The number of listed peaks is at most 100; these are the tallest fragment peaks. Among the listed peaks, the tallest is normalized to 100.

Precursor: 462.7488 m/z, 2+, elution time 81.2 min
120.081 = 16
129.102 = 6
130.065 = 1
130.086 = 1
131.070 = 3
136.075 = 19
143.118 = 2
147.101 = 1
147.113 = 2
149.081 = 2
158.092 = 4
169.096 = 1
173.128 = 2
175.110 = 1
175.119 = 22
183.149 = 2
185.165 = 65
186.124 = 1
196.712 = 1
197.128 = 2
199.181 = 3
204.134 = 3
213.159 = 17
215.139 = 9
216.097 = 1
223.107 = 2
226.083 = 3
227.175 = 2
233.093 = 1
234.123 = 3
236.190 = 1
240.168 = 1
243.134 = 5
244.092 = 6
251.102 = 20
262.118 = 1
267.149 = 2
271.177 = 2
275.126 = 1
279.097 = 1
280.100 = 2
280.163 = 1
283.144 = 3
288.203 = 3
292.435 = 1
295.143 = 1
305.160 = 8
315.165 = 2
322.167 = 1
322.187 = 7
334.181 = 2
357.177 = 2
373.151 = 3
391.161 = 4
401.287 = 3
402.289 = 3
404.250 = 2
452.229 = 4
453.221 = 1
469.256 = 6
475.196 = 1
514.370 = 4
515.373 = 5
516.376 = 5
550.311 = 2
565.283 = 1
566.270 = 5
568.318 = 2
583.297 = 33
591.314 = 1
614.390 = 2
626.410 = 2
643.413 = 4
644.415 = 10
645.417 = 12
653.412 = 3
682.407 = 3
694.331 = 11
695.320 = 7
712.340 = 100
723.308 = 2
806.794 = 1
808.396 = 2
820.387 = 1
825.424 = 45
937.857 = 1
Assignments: 120.081 -> imm F, 158.092 -> y(1)-17, 175.119 -> y(1), 185.165 -> a(2), 213.159 -> b(2), 215.139 -> int(LE-28), 216.097 -> int(EN-28), 226.083 -> int(EN-18), 234.123 -> int(NF-28), 243.134 -> int(LE), 244.092 -> int(EN), 262.118 -> int(NF), 267.149 -> int(FF-28), 295.143 -> int(FF), 305.160 -> y(2)-17, 322.187 -> y(2), 357.177 -> int(LEN), 373.151 -> int(ENF-18), 391.161 -> int(ENF), 452.229 -> y(3)-17, 469.256 -> y(3), 565.283 -> y(4)-18, 566.270 -> y(4)-17, 583.297 -> y(4), 694.331 -> y(5)-18, 695.320 -> y(5)-17, 712.340 -> y(5), 808.396 -> y(6)-17, 825.424 -> y(6)
Rank 1: VLENFFR
Match confidence: almost certain, 99%
Mods: none
Formula: C44H65N11O11
Precursor error: -3.7 ppm
Explained intensity: 70%
Protein: ARID domain-containing protein (AXG93_1962s1690, A0A176WG42)
Position in protein: 208-214
Species: Marchantia polymorpha
Order taken from the database: none

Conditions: The sample was taken from Marchantia polymorpha. enzyme=trypsin. Fragmentation by HCD; spectra measured on Orbitrap Exploris 480.